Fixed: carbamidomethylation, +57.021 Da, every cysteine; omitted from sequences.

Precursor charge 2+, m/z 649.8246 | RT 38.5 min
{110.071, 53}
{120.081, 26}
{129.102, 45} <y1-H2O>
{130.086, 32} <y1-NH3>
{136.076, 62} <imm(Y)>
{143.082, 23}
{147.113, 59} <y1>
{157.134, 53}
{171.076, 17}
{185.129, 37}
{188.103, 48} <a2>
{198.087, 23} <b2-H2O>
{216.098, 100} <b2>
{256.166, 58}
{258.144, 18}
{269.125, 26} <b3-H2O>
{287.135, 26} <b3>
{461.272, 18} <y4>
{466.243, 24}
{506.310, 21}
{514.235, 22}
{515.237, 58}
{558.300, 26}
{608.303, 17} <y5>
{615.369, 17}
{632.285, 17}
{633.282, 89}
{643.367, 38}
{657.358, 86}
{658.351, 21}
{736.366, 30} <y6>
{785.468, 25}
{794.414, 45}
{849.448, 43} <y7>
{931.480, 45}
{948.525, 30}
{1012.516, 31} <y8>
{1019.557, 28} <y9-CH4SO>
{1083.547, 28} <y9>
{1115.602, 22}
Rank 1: NTAYLQM[Oxidation]NSLK - confident, 99%
PTMs: oxidation on M7
Source protein: Immunoglobulin heavy variable 3-73 (IGHV3-73, A0A0B4J1V6)
Protein positions: 98-108
Species: Homo sapiens

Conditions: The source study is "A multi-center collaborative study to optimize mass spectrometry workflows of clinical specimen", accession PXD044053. This sample is of Homo sapiens origin. Proteins were subjected to digestion with trypsin. Dissociation method: HCD.